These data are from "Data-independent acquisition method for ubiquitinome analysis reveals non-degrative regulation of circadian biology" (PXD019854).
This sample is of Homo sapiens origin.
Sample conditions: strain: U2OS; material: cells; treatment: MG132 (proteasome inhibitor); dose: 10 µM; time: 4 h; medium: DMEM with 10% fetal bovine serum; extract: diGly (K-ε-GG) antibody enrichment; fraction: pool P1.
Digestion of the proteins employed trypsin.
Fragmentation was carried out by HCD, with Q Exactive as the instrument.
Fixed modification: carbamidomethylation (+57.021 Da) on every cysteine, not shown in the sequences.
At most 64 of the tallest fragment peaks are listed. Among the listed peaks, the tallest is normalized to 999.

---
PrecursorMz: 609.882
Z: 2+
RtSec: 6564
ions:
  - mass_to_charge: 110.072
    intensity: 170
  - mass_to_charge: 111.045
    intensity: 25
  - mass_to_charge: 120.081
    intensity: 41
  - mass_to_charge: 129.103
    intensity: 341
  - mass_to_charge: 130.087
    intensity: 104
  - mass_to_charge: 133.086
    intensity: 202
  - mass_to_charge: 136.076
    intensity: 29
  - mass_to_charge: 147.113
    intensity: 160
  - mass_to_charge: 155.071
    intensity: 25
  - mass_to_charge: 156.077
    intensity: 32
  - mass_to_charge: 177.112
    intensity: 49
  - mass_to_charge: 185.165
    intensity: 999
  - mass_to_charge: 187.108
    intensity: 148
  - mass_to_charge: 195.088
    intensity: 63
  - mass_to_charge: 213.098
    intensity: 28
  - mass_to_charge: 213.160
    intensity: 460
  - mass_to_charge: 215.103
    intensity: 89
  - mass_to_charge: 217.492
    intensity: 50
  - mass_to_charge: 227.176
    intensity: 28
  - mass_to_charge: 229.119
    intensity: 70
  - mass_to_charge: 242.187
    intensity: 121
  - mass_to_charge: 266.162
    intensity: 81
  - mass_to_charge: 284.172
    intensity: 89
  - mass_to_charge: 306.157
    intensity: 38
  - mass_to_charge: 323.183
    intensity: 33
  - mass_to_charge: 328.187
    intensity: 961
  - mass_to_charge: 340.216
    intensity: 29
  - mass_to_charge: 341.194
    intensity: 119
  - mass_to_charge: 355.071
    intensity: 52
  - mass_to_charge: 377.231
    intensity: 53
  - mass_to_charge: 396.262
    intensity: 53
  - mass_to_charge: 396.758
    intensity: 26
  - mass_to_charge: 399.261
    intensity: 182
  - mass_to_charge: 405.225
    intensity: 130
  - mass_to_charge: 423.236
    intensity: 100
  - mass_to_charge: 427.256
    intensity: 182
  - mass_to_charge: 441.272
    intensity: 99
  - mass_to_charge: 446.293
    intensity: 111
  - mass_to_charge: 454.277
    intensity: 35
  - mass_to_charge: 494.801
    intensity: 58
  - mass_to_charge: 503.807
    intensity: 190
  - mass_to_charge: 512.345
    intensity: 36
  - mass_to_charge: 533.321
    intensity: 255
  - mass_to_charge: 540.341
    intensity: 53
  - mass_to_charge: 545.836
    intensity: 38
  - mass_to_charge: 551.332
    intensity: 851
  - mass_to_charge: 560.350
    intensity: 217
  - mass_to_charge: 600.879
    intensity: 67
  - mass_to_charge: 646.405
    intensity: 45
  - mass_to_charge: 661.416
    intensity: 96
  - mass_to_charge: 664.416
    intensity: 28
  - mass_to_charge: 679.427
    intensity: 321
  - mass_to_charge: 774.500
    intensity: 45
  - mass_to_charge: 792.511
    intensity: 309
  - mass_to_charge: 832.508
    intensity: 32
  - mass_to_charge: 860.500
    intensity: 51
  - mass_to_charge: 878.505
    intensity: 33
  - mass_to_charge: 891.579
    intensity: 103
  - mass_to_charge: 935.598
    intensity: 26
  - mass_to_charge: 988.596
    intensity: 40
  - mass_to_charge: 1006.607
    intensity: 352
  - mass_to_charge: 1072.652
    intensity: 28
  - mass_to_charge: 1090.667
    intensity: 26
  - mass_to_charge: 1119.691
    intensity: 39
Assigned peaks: y1 (147.113) | y2 (284.172) | y3 (341.194) | y4 (454.277) | y5 (551.332) | y6 (679.427) | y6^2 (340.216) | y7 (792.511) | y7^2 (396.758) | y8 (891.579) | y8^2 (446.293) | y9 (1006.607) | y9^2 (503.807) | y10 (1119.691) | y10^2 (560.350) | b2 (213.160) | b3 (328.187) | b4 (427.256) | b5 (540.341) | b9 (935.598) | b10 (1072.652) | y1-H2O (129.103) | y1-NH3 (130.087) | y2-H2O (266.162) | y3-H2O (323.183) | y9-H2O (988.596) | y9-H2O^2 (494.801) | a2 (185.165) | a4 (399.261) | a5 (512.345) | p-H2O^2 (600.879) | int DV-CO (187.108) | int GH (195.088) | int DV (215.103) | int LD (229.119) | int LK (242.187) | int KPLG (396.262) | int PLGH (405.225) | int LDVL (441.272) | imm(H) (110.072)
Potential peptides:
- VLDVLKPLGHK - 99%
PTMs: none; Monoisotopic mass: 1217.7496 Da; Bond coverage: 10 of 10; Organism: Homo sapiens; Observed mass: 1217.749 Da; Peptide ends: one end was not made by the enzyme